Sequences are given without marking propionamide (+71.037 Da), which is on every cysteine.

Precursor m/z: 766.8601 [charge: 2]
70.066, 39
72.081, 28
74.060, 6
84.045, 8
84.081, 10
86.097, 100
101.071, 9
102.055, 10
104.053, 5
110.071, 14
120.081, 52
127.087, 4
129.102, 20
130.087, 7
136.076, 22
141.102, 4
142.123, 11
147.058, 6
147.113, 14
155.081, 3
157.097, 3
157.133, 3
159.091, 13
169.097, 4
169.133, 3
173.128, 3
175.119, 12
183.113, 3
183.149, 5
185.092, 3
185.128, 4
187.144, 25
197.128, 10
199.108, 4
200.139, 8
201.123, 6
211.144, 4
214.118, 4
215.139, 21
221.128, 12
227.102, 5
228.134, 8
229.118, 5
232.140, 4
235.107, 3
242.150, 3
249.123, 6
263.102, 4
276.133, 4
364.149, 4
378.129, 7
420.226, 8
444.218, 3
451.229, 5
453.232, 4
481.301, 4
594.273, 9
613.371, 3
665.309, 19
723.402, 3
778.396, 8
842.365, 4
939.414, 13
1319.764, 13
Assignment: ITFDDYIACCVK
Certainty: high, 99%
PTMs: only the fixed ones
Molecular formula: C68H105N15O21S2
Mass error: +0.4 ppm
Explained intensity: 60%
Bonds covered: 6 of 11
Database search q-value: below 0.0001
From protein: Sorcin (SRI, P30626)
Protein positions: 154-165
Species: Homo sapiens
Observed mass: 1531.706 Da
Ions assigned: 86.097: immonium L/I, 120.081: immonium F, 72.081: immonium V, 187.144: a2, 136.076: immonium Y, 215.139: b2, 129.102: y1-H2O, 665.309: y5, 147.113: y1, 221.128: int. TF-CO, 197.128: b2-H2O, 84.081: immonium K-NH3, 594.273: y4, 420.226: y3, 778.396: y6, 130.087: y1-NH3, 378.129: int. FDD, 74.060: immonium T, 249.123: int. TF, 263.102: int. FD, 185.128: int. IA, 364.149: int. TFD, 157.133: int. IA-CO, 235.107: int. FD-CO

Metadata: Organism(s): Homo sapiens. Digestion enzyme: trypsin. The data come from Q Exactive.